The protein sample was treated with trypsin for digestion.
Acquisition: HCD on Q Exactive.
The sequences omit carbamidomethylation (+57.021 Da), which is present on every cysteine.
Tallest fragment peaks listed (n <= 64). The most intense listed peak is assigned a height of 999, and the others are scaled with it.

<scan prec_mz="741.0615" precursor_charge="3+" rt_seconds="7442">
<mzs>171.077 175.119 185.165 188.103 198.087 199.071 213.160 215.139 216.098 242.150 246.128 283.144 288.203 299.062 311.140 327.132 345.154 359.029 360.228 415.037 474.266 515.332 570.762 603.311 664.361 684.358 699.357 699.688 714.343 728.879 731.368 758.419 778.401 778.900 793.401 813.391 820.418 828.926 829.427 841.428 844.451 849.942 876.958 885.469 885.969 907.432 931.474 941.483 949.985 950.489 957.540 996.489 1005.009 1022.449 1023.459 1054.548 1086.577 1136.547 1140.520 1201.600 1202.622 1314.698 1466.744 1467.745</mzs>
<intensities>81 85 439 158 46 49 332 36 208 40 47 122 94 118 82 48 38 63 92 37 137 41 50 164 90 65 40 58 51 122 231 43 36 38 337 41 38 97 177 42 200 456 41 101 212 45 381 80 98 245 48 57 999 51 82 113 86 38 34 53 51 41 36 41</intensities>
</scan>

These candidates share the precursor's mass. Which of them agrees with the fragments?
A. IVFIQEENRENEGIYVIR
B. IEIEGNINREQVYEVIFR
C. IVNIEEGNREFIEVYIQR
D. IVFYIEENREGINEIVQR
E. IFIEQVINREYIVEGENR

D (IVFYIEENREGINEIVQR).

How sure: 99%
Peak labels: {"y1": 175.12, "y4": 515.33, "y6": 758.42, "y11^2": 664.36, "y12^2": 728.88, "y13^2": 793.40, "y14^2": 849.94, "y15^2": 931.47, "y16^2": 1005.01, "y17^2": 1054.55, "b2": 213.16, "b3": 360.23, "y14-NH3^2": 841.43, "y16-NH3^2": 996.49, "a2": 185.17, "internal FY-CO": 283.14, "internal FY": 311.14}